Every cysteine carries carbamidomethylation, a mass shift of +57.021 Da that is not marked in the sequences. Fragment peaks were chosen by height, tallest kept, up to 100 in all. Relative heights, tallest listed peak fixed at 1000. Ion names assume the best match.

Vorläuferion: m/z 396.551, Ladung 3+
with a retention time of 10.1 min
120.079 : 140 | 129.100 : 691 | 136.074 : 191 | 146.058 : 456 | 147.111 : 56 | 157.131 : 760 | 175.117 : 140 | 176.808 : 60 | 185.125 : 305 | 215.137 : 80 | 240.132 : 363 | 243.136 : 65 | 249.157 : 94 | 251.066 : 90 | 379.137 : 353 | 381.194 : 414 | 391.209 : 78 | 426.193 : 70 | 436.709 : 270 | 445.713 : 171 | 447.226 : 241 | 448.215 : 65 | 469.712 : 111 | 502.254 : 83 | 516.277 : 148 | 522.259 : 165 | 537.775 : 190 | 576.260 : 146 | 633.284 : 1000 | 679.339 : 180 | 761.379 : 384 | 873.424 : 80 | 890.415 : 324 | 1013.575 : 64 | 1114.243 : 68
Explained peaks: 157.13 = a2, 175.12 = y1, 185.13 = b2, 381.19 = y7++, 436.71 = y8-H2O++, 445.71 = y8++, 447.23 = y4, 502.25 = y9++, 537.78 = y10++, 576.26 = y5, 633.28 = y6, 761.38 = y7, 890.42 = y8
Suggested sequence: LAIEKGESQGR
How sure: 99%
Formula: C49H86N16O18; Explained intensity: 55%; Bonds covered: 8 of 10; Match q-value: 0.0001; Residues the ladder does not order: S8-G10

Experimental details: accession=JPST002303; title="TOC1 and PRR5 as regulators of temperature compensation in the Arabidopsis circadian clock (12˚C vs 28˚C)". Derived from Arabidopsis thaliana. Digestion of the proteins employed trypsin. Setup: Orbitrap Exploris 480, HCD.